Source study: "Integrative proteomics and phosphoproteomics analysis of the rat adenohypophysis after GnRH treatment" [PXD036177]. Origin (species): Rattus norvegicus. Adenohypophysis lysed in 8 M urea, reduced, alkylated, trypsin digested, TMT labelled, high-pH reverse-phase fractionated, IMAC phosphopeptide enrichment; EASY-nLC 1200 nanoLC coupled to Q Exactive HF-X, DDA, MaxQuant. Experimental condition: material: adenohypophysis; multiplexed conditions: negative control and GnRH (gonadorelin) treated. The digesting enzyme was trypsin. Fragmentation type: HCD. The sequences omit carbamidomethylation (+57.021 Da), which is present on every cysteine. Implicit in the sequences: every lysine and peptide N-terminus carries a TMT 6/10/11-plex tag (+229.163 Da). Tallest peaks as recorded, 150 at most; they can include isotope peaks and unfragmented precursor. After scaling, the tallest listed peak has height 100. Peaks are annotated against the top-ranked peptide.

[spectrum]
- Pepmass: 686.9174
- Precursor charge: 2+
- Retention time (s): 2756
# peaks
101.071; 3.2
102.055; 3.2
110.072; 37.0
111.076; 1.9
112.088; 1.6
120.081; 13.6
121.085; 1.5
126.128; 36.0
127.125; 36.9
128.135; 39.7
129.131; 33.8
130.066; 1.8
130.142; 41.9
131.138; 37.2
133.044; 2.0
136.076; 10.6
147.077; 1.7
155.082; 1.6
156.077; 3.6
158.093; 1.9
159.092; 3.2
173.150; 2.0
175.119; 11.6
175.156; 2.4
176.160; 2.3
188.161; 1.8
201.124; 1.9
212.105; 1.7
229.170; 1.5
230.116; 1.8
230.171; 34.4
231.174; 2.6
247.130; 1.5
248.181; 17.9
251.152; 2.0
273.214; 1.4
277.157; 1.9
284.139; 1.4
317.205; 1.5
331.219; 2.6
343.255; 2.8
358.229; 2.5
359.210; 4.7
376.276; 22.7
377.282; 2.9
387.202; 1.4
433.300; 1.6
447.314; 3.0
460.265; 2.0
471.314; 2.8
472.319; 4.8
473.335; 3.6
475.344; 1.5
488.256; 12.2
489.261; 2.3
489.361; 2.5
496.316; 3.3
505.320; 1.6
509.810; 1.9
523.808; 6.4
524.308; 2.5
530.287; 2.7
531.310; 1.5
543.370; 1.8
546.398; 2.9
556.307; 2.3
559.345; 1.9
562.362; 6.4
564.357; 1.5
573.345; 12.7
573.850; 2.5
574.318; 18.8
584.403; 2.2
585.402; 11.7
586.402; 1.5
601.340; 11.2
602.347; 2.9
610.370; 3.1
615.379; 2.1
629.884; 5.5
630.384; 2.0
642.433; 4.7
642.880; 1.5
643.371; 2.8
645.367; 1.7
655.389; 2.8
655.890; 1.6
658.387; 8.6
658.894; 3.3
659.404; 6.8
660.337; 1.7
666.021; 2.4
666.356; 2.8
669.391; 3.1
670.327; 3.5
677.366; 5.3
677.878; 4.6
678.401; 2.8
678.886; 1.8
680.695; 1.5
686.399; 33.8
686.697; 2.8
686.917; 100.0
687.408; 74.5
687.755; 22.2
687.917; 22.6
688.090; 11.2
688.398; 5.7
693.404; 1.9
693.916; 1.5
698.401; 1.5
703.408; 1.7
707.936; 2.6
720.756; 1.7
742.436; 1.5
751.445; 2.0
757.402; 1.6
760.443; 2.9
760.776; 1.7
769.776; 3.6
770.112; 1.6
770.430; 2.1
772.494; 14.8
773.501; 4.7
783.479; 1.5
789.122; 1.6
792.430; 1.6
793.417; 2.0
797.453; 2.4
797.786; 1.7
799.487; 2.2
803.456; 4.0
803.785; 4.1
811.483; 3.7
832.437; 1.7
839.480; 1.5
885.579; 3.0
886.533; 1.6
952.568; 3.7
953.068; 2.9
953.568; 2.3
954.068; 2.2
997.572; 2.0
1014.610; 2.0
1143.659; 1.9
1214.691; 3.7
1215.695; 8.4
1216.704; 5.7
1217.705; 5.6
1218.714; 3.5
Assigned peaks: 102.055 imm. E, 126.128 tag reporter, 127.125 tag reporter, 128.135 tag reporter, 129.131 tag reporter, 130.142 tag reporter, 131.138 tag reporter, 159.092 imm. W, 230.171 tag ion, 231.174 tag ion isotope, 331.219 a1, 359.210 b1, 376.276 y1, 377.282 y1 isotope, 460.265 a2, 488.256 b2, 489.261 b2 isotope, 562.362 y2, 573.345 a3, 601.340 b3, 602.347 b3 isotope, 678.401 precursor-NH3++, 686.917 precursor++, 698.401 b4, 772.494 y4, 773.501 y4 isotope, 783.479 a5, 811.483 b5, 885.579 y5, 997.572 b6, 1014.610 y6
Plausible peptides: {"EELPIWK": "95%"}
Elemental formula: C60[13C]8H107N11[15N]2O16
Monoisotopic mass: 1371.8168 Da
Mass error: +2.5 ppm
Source protein: Putative pre-mRNA-splicing factor ATP-dependent RNA helicase DHX32 (Dhx32, A6HX39)
Organism: Rattus norvegicus